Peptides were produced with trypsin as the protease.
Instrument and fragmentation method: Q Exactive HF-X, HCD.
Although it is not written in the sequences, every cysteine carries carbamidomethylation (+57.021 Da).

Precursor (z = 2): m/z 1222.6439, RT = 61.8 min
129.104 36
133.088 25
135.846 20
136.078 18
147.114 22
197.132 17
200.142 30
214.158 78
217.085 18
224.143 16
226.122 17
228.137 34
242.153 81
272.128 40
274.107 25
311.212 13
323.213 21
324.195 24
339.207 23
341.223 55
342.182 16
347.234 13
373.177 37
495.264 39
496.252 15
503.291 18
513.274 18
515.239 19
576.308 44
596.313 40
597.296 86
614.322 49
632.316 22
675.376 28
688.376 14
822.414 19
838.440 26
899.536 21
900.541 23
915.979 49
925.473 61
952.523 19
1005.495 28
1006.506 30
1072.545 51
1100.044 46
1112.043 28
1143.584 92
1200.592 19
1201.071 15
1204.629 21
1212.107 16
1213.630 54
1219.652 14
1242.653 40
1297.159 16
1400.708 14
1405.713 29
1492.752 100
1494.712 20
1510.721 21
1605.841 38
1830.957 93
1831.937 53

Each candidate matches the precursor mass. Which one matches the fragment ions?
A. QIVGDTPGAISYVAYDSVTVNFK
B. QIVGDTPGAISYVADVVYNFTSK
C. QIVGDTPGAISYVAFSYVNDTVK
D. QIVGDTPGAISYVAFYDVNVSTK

Candidate C: QIVGDTPGAISYVAFSYVNDTVK.

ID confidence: 99%
Peak assignments: y1-H2O (129.104) | imm(Y) (136.078) | y1 (147.114) | a2 (214.158) | internal-DT (217.085) | b2-H2O (224.143) | internal-PGA (226.122) | b2 (242.153) | internal-VGD (272.128) | internal-GDT (274.107) | b3-H2O (323.213) | b3-NH3 (324.195) | internal-PGAI (339.207) | b3 (341.223) | y3 (347.234) | internal-VGDT (373.177) | b5-H2O (495.264) | b5 (513.274) | y5 (576.308) | b6-H2O (596.313) | b6-NH3 (597.296) | b6 (614.322) | y6 (675.376) | b9-NH3 (822.414) | y7 (838.440) | y17++ (915.979) | y8 (925.473) | b10 (952.523) | y9 (1072.545) | y10 (1143.584) | parent-H2O++ (1213.630) | y11 (1242.653) | y12 (1405.713) | y13 (1492.752) | y14 (1605.841) | y17 (1830.957)